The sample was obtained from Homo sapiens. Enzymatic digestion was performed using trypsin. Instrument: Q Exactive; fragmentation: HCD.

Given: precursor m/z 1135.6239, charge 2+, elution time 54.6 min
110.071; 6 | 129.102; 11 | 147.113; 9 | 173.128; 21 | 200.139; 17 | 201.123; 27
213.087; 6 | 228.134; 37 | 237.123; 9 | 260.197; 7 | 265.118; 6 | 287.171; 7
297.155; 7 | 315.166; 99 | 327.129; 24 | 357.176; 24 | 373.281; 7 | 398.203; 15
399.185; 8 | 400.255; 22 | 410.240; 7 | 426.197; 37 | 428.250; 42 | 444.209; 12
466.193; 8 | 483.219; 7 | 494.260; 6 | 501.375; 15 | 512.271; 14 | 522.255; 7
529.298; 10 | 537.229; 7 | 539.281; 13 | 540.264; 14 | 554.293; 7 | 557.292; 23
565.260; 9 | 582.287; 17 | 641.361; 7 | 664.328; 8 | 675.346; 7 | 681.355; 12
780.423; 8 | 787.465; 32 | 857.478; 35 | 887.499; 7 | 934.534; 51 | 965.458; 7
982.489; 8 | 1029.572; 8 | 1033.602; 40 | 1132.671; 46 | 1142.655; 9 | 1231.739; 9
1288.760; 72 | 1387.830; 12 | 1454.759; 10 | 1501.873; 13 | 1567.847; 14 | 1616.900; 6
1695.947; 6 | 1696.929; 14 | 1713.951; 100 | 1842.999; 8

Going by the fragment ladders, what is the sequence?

A precursor at m/z 1135.6239 with charge 2+ means a neutral mass of 2269.233 Da.

Start at 19.018 (water plus a proton) and follow the y series from the C-terminus:
y1 147.113: +128.095 = K
y2 260.197: +113.084 = L/I
y3 373.281: +113.084 = L/I
y4 501.375: +128.094 = K
y? 787.465: +286.090 = an open gap
y? 934.534: +147.069 = F
y? 1033.602: +99.068 = V
y? 1132.671: +99.069 = V
y? 1231.739: +99.068 = V
y? 1288.760: +57.021 = G
y? 1387.830: +99.070 = V
y? 1501.873: +114.043 = N
y? 1616.900: +115.027 = D
y? 1713.951: +97.051 = P
y? 1842.999: +129.048 = E
Delta mass, final y ion to intact peptide (MH+): 427.24 = an open gap

b series | from N-terminus | start H+ (1.007):
b2 201.123: +200.116 = a gap that could be L/I + S, or T + V
b3 315.166: +114.043 = N
b4 428.250: +113.084 = L/I
b5 557.292: +129.042 = E
b? 982.489: +425.197 = an open gap

Partial sequence: [200.116 Da]NLEPDNVGVVVF[286.090 Da]KLLK. Mass does not tell L from I, so L stands for either.

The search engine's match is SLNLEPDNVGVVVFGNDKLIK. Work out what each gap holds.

The gap of 200.116 is SL, calculated 200.116.
The gap of 286.090 is GND, calculated 286.091.
Peptide mass: 2269.232 Da (calculated).

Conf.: 0.99
Assignments: 147.11 y1, 260.20 y2, 373.28 y3, 501.38 y4, 787.47 y7, 934.53 y8, 1033.60 y9, 1132.67 y10, 1231.74 y11, 1288.76 y12, 1387.83 y13, 1501.87 y14, 1616.90 y15, 1713.95 y16, 857.48 y16++, 1843.00 y17, 201.12 b2, 315.17 b3, 428.25 b4, 557.29 b5, 982.49 b9, 129.10 y1-H2O, 1695.95 y16-H2O, 1696.93 y16-NH3, 297.16 b3-H2O, 410.24 b4-H2O, 539.28 b5-H2O, 540.26 b5-NH3, 965.46 b9-NH3, 173.13 a2, 287.17 a3, 400.26 a4, 529.30 a5, 200.14 internal-LN-CO, 213.09 internal-PD, 228.13 internal-LN, 327.13 internal-PDN, 357.18 internal-NLE, 426.20 internal-PDNV, 483.22 internal-PDNVG, 582.29 internal-PDNVGV